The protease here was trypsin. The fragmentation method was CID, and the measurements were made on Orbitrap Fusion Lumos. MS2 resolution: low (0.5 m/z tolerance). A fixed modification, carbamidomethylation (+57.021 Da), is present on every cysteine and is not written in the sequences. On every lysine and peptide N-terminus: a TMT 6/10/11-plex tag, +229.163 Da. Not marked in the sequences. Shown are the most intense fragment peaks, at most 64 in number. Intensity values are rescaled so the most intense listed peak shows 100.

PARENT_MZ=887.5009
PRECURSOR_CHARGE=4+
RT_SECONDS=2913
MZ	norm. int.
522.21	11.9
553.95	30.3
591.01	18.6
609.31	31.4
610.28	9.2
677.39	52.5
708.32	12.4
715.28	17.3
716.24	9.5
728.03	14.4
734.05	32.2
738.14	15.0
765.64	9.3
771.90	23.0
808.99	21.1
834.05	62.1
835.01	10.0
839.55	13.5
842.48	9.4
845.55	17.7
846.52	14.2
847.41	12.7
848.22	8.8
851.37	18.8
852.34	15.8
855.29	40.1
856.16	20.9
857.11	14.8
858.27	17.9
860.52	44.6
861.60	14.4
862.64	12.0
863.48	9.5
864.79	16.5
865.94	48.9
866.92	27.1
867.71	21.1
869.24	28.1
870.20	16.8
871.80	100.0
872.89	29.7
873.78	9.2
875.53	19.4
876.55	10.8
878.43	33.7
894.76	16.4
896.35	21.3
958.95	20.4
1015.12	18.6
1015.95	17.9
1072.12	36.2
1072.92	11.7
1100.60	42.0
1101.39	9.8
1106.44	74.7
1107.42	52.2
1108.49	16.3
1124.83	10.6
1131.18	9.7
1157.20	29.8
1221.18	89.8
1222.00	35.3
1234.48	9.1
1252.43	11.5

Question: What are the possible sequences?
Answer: LELGNDWDSATKQLLGLQPISTVSPLHR
Match probability: 0.99
Lower-ranked matches: none close

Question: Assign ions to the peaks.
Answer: [(522.21, "y4"), (609.31, "y5"), (708.32, "y6"), (896.35, "y8"), (1106.44, "y10"), (553.95, "y10++"), (1234.48, "y11"), (958.95, "b13++"), (1072.12, "b15++"), (1100.60, "b16++"), (1157.20, "b17++"), (1221.18, "b18++"), (610.28, "y5 isotope"), (1107.42, "y10 isotope")]

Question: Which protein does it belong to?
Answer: Protein mono-ADP-ribosyltransferase PARP4 (PARP4, Q9UKK3), residues 1690 to 1717.

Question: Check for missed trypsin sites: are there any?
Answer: 1 (after K12).

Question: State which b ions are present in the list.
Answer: b13, b15, b16, b17 and b18.